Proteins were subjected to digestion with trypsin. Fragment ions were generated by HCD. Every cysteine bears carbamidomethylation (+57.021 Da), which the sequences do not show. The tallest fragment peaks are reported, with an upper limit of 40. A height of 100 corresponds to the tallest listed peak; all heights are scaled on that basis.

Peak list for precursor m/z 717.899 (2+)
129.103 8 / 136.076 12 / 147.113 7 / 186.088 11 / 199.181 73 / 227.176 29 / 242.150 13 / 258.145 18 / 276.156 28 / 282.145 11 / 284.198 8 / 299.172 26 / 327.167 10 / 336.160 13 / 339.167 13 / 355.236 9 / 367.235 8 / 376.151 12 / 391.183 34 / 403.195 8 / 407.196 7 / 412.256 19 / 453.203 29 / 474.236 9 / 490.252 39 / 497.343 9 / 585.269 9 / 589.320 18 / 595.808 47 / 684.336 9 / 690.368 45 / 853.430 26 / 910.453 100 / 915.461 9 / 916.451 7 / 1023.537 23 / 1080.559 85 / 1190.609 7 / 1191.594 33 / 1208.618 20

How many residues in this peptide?
Residues: 13.

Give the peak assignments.
y8 910.453
y10 1080.559
a2 199.181
y11-18^2 595.808
y6 690.368
y4 490.252
y3 391.183
y11-17 1191.594
b2 227.176
y2 276.156
LQG internal 299.172
y7 853.430
y9 1023.537
y11 1208.618
b4 412.256
y5 589.320
y2-18 258.145
LQ internal 242.150
immonium Y 136.076
QG internal 186.088
b3 355.236
y1-18 129.103
y1 147.113
y11-18 1190.609

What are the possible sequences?
LLQGLGYTVVDEK (0.99)

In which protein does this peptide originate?
Caspase-5 (CASP5, P51878), residues 222 to 234.

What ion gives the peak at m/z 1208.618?
The signal at m/z 1208.618 corresponds to y11, namely the last 11 residues (QGLGYTVVDEK), charge 1+.